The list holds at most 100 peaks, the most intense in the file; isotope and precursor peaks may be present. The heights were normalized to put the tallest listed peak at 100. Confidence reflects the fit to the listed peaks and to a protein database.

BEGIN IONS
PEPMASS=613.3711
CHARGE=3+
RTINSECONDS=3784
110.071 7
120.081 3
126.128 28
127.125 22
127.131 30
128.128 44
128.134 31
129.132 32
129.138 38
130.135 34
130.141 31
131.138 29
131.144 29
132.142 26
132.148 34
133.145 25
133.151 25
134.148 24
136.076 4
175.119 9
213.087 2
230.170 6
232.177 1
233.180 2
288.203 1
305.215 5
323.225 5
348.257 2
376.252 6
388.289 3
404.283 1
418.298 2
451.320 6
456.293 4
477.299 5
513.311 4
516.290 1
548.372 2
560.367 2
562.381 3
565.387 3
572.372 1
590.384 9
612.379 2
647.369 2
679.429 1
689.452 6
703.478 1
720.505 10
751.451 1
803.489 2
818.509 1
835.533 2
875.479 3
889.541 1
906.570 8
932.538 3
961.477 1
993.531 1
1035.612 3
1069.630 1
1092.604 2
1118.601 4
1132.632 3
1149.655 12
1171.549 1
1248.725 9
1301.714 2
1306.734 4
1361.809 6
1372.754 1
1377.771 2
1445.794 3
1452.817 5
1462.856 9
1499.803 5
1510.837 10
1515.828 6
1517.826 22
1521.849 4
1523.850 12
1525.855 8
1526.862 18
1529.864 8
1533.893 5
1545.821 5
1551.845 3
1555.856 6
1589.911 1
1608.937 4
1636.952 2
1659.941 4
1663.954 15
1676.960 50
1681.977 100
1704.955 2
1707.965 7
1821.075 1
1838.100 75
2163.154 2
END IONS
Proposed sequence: (+304.21)-ATLVNEADK(+304.21)LR [99%]
Mods: a TMTpro tag on the N-terminus and a TMTpro tag on K9 | Elemental formula: C68[13C]14H142N18[15N]4O24 | Calculated monoisotopic mass: 1837.0918 Da | Share of listed intensity explained: 63% | Protein match: Aminopeptidase N (Anpep, P15684) | Protein's organism: Rattus norvegicus | Measured neutral mass: 1837.091 Da
Annotation: {"1838.100": "prec", "128.128": "tag reporter", "129.138": "tag reporter", "132.148": "tag reporter", "130.135": "tag reporter", "129.132": "tag reporter", "128.134": "tag reporter", "130.141": "tag reporter", "127.131": "tag reporter", "131.144": "tag reporter", "131.138": "tag reporter", "126.128": "tag reporter", "132.142": "tag reporter", "133.151": "tag reporter", "133.145": "tag reporter", "134.148": "tag reporter", "127.125": "tag reporter", "1149.655": "y7", "720.505": "y3", "175.119": "y1", "1248.725": "y8", "590.384": "b3", "1462.856": "y10", "906.570": "y5", "689.452": "b4", "376.252": "b1", "1361.809": "y9", "477.299": "b2", "305.215": "intact tag", "1118.601": "b8", "1035.612": "y6", "932.538": "b6", "1132.632": "y7-NH3", "348.257": "a1", "803.489": "b5", "835.533": "y4", "818.509": "y4-NH3", "572.372": "b3-H2O", "703.478": "y3-NH3", "288.203": "y2", "889.541": "y5-NH3"}

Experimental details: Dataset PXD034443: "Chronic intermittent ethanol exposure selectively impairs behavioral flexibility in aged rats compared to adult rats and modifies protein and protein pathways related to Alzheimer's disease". Source organism: Rattus norvegicus. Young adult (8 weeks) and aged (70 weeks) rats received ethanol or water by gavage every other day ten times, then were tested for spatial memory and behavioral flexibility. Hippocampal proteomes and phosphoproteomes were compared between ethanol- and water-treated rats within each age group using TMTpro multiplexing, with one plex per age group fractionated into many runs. Recorded for this sample: material: hippocampus; time: young adult (8 weeks old at start); tmt mix: ethanol gavage and water gavage rats; fraction: 5. The enzyme used for digestion was trypsin. Instrument = Q Exactive HF.